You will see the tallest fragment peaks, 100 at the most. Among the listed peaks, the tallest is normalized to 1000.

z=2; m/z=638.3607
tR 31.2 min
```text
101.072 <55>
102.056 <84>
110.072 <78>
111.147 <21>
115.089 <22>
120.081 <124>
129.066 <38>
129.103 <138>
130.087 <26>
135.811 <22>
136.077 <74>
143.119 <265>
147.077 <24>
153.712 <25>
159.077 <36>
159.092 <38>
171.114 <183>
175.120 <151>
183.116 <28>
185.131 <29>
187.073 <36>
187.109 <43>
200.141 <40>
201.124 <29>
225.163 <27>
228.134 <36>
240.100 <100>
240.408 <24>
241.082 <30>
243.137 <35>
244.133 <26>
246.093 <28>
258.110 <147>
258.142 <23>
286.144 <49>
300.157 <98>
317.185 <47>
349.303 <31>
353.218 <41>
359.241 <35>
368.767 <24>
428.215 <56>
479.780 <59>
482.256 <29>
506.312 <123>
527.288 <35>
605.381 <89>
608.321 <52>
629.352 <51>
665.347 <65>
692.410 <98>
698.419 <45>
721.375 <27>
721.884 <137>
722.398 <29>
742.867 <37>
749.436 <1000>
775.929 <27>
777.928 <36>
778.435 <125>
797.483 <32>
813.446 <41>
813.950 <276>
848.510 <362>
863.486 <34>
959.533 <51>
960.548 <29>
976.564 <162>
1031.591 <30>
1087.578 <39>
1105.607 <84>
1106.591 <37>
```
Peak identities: 175.120 [y1 +R], 359.241 [y3 +AL], 506.312 [y4 +F], 605.381 [y5 +V], 692.410 [y6 +S], 749.436 [y7 +G], 848.510 [y8 +V], 976.564 [y9 +Q], 1105.607 [y10 +E], 171.114 [b2 +GI], 300.157 [b3 +E], 428.215 [b4 +Q], 527.288 [b5 +V], 959.533 [y9-17], 479.780 [y9-18(2+)], 143.119 [a2], 629.352 [precursor-18(2+)], 185.131 [int AL], 187.109 [int SV], 200.141 [int QV-28], 228.134 [int QV], 240.100 [int EQ-18], 243.137 [int IE], 244.133 [int VGS], 258.110 [int EQ], 101.072 [Q immonium], 102.056 [E immonium], 120.081 [F immonium]
Proposed peptide: GIEQVGSVFALR (very high)
Calculated monoisotopic mass: 1274.6983 Da
Precursor error: +6.7 ppm
Intensity explained: 63%
Cleavages seen: 9 of 11
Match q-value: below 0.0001
Observed mass: 1274.707 Da

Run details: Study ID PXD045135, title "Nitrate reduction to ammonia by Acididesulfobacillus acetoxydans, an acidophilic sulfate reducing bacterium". The sample was sourced from Acididesulfobacillus acetoxydans. The sample: strain: DSM 29876; material: cells; medium: anoxic basal medium with glycerol and yeast extract; time: mid-exponential phase; treatment: nitrate as electron acceptor (20 mM nitrate). The peptides result from digestion with trypsin. Note that the data were acquired on Orbitrap Exploris 480 with HCD fragmentation.